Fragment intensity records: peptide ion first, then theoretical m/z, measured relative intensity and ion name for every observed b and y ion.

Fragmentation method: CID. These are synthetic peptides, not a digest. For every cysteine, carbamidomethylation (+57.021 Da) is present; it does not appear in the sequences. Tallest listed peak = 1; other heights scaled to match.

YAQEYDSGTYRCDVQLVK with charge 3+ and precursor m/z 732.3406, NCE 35
(235.108 | 0.05) [b2]
(359.265 | 0.01) [y3]
(363.166 | 0.07) [b3]
(487.324 | 0.01) [y4]
(492.209 | 0.08) [b4]
(509.279 | 0.03) [y8 2+]
(586.392 | 0.05) [y5]
(590.811 | 0.03) [y9 2+]
(641.335 | 0.04) [y10 2+]
(655.272 | 0.18) [b5]
(667.786 | 0.04) [b11 2+]
(669.845 | 0.12) [y11 2+]
(701.419 | 0.05) [y6]
(713.361 | 0.28) [y12 2+]
(770.875 | 0.49) [y13 2+]
(805.315 | 0.02) [b13 2+]
(852.406 | 0.80) [y14 2+]
(854.849 | 0.02) [b14 2+]
(857.331 | 0.02) [b7]
(861.450 | 0.03) [y7]
(914.353 | 0.01) [b8]
(916.928 | 1.00) [y15 2+]
(918.878 | 0.03) [b15 2+]
(975.420 | 0.03) [b16 2+]
(980.957 | 0.74) [y16 2+]
(1015.400 | 0.02) [b9]
(1016.476 | 0.24) [y17 2+]
(1017.551 | 0.06) [y8]
(1024.955 | 0.01) [b17 2+]

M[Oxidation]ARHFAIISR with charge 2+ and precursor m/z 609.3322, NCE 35
(175.119 | 0.08) [y1]
(219.080 | 0.03) [b2]
(262.151 | 0.08) [y2]
(330.158 | 0.03) [b5 2+]
(353.716 | 1.00) [y6 2+]
(365.676 | 0.16) [b6 2+]
(375.235 | 0.22) [y3]
(422.218 | 0.27) [b7 2+]
(478.760 | 0.22) [b8 2+]
(488.319 | 0.11) [y4]
(500.296 | 0.14) [y8 2+]
(512.240 | 0.08) [b4]
(522.276 | 0.08) [b9 2+]
(535.815 | 0.19) [y9 2+]
(559.356 | 0.32) [y5]
(659.308 | 0.05) [b5]
(706.425 | 0.54) [y6]
(730.345 | 0.11) [b6]
(843.484 | 0.78) [y7]
(956.513 | 0.16) [b8]
(999.585 | 0.03) [y8]
(1043.546 | 0.19) [b9]

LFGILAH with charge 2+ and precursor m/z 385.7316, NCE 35
(156.077 | 0.01) [y1]
(227.114 | 0.01) [y2]
(261.160 | 0.49) [b2]
(318.181 | 0.03) [b3]
(329.190 | 0.01) [y6 2+]
(340.198 | 0.09) [y3]
(431.265 | 0.04) [b4]
(453.282 | 0.03) [y4]
(510.303 | 1.00) [y5]
(657.372 | 0.07) [y6]

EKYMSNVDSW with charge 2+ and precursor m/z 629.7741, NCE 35
(205.097 | 0.41) [y1]
(292.129 | 0.44) [y2]
(407.156 | 0.29) [y3]
(426.700 | 0.07) [b7 2+]
(484.213 | 0.10) [b8 2+]
(506.225 | 0.10) [y4]
(527.729 | 0.61) [b9 2+]
(552.249 | 0.02) [b4]
(565.253 | 0.07) [y9 2+]
(620.267 | 0.76) [y5]
(639.281 | 0.34) [b5]
(753.324 | 0.20) [b6]
(852.392 | 1.00) [b7]
(967.419 | 0.68) [b8]
(1001.403 | 0.07) [y8]
(1054.451 | 0.76) [b9]